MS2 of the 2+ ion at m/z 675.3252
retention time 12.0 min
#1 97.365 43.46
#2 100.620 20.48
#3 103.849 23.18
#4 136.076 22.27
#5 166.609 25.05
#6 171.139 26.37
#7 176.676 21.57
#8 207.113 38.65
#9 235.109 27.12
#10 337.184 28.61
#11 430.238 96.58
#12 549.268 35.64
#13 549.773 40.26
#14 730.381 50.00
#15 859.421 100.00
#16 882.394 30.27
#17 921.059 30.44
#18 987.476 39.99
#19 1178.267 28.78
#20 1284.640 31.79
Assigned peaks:
| m/z | ion |
|---|---|
| 136.076 | imm(Y) |
| 207.113 | a2 |
| 235.109 | b2 |
| 430.238 | y4 |
| 549.268 | y10-H2O++ |
| 549.773 | y10-H2O++ 13C |
| 730.381 | y7 |
| 859.421 | y8 |
| 987.476 | y9 |
Putative peptide: YAQQETQAPGTR, 0.90
PTMs: none
Formula: C56H88N18O21
Calculated monoisotopic mass: 1348.6371 Da
Mass error: -1.0 ppm
Intensity explained: 59%
Cleavages seen: 5 of 11
Taxon: Paracoccus denitrificans
Neutral mass: 1348.636 Da
Order taken from the database: Y1-A2, T6-A8, P9-R12

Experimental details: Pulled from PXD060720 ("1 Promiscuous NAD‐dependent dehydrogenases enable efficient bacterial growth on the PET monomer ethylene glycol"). The sample was sourced from Paracoccus denitrificans SD1. Conditions of this sample: material: cells. Protease for the digest: trypsin. The mass spectrometer used was Orbitrap Exploris 480, with HCD as the fragmentation method.